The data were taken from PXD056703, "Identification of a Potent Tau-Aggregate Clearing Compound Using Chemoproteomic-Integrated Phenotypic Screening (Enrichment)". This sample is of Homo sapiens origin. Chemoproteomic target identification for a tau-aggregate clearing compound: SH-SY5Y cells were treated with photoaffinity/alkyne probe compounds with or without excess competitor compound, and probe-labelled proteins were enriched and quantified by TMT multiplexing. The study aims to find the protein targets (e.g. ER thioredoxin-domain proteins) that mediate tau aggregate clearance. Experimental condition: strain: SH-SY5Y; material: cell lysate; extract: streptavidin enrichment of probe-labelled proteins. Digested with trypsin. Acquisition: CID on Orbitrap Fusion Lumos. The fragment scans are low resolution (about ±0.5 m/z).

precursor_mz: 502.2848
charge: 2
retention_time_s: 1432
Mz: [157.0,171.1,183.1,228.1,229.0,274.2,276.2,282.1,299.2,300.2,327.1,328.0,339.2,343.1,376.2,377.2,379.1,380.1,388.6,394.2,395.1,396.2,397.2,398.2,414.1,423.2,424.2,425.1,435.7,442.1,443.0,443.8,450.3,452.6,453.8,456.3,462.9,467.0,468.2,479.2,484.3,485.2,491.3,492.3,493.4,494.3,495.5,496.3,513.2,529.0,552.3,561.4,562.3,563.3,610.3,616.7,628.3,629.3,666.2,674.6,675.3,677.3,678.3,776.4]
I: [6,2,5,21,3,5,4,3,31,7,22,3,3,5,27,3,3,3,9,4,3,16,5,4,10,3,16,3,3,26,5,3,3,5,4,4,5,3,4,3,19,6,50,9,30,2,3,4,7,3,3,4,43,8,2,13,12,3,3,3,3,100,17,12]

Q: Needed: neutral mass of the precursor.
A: Multiplying (m/z − 1.00728) by 2 gives a neutral mass of 1002.555 Da.

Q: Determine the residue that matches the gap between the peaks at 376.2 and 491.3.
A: A residue mass of 115.0, that of aspartate (D), matches the observed gap of 115.1.

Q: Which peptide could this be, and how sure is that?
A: VGAVDADK(tmt) (near certain, 99%)

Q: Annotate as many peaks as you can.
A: [(157.0, "b2"), (228.1, "b3"), (299.2, "a4"), (327.1, "b4"), (376.2, "y1"), (377.2, "y1 iso1"), (388.6, "y5(2+)"), (424.2, "b5-H2O or y6(2+)"), (442.1, "b5"), (443.0, "b5 iso1"), (491.3, "y2"), (492.3, "y2 iso1"), (493.4, "parent-H2O(2+)"), (513.2, "b6"), (562.3, "y3"), (563.3, "y3 iso1"), (610.3, "b7-H2O"), (628.3, "b7"), (629.3, "b7 iso1"), (677.3, "y4"), (678.3, "y4 iso1"), (776.4, "y5")]

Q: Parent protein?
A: Protein disulfide-isomerase A6 (PDIA6, Q15084), residues 78 to 85.